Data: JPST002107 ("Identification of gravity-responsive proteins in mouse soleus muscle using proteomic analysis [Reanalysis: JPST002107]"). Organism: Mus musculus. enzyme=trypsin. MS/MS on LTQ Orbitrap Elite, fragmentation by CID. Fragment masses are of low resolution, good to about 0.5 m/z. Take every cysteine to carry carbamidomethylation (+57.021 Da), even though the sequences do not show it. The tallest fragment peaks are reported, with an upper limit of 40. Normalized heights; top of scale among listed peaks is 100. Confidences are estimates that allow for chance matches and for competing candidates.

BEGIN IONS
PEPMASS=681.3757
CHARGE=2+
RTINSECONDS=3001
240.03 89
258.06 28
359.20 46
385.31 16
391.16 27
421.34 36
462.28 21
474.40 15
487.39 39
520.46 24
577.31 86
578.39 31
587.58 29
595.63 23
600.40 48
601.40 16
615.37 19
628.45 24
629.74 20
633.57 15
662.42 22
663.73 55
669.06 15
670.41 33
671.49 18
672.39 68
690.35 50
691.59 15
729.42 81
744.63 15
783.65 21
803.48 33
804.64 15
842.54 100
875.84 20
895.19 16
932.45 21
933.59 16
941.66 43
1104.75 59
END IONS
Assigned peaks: 359.20 y3, 487.39 y4, 600.40 y5, 729.42 y6, 842.54 y7, 941.66 y8, 1104.75 y9, 258.06 b2, 421.34 b3, 520.46 b4, 633.57 b5, 615.37 b5-H2O, 672.39 precursor-H2O 2+, 601.40 y5 iso1
Putative peptide: EKYVLELQSPR
Estimated confidence: 99%
Chemical formula: C61H100N16O19
Calculated monoisotopic mass: 1360.7351 Da
Precursor error: +1.3 ppm
Intensity explained: 45%
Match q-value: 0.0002
Taxon: Mus musculus